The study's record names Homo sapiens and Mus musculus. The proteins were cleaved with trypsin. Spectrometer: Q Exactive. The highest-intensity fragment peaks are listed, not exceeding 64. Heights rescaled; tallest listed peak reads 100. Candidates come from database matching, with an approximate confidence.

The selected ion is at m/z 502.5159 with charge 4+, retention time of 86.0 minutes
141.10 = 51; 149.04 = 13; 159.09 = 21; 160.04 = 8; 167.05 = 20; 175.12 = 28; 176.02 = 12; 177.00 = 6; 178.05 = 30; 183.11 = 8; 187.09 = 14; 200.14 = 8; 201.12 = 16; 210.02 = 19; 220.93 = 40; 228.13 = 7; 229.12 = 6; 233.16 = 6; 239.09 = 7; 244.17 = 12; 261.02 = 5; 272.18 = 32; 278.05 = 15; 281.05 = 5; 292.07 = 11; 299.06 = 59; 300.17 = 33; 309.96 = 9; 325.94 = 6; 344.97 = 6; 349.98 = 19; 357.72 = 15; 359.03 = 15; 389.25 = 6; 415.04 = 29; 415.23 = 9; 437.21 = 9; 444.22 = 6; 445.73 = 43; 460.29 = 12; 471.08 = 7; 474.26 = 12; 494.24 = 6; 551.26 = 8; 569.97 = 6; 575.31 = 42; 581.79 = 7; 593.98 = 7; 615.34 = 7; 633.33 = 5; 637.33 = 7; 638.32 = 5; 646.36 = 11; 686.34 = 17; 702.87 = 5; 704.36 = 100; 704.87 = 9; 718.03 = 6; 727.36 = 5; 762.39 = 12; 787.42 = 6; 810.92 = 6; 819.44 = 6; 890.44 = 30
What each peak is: 159.09 (imm W), 175.12 (y(1)), 201.12 (a(2)), 229.12 (b(2)), 389.25 (y(3)), 460.29 (y(4)), 569.97 (y(14)+++), 646.36 (y(5)), 704.87 (y(11)++), 762.39 (y(12)++)
Candidates, best first:
#1 VEAALDSRKNYNWAITR [very likely]
Modified residues: none | Calculated monoisotopic mass: 2006.0334 Da | Bond coverage: 8 of 16 | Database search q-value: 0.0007 | Organism: Homo sapiens